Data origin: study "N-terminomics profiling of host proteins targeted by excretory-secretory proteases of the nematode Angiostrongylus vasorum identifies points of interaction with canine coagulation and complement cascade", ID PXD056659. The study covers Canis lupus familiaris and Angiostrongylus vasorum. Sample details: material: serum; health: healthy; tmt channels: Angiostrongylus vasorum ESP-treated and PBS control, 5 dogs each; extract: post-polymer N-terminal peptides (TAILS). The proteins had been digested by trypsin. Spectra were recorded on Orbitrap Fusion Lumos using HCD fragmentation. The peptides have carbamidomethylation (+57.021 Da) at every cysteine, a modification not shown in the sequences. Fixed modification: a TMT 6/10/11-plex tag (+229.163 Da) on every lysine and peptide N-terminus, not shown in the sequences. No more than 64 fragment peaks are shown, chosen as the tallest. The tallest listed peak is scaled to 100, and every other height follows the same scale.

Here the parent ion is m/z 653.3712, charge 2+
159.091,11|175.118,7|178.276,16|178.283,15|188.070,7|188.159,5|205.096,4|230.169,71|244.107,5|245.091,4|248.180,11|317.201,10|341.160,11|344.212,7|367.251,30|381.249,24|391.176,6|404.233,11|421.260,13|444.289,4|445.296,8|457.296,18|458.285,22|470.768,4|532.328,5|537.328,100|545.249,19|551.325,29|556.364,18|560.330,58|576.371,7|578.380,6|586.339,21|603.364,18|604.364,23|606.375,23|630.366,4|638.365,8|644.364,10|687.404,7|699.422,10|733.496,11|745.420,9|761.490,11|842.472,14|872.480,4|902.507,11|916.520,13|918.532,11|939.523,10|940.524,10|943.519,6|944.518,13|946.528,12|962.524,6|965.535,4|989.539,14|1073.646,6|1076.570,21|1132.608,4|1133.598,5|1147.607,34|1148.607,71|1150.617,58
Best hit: SSKPGWW 95%
Modifications: only the fixed ones
Calculated mass: 1304.7283 Da
Error: -0.3 ppm
Cleavages seen: 5 of 6
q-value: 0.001
Neutral mass: 1304.728 Da
Order taken from the database: P4-G5
Matched peaks:
m/z 230.169: intact tag
m/z 551.325: b6++
m/z 458.285: b5++
m/z 545.249: y4+
m/z 989.539: y6+
m/z 421.260: b4-NH3++
m/z 404.233: b2+
m/z 902.507: y5+
m/z 159.091: imm(W)
m/z 761.490: b3+
m/z 733.496: a3+
m/z 317.201: b1+
m/z 644.364: parent-H2O++
m/z 391.176: y2+
m/z 205.096: y1+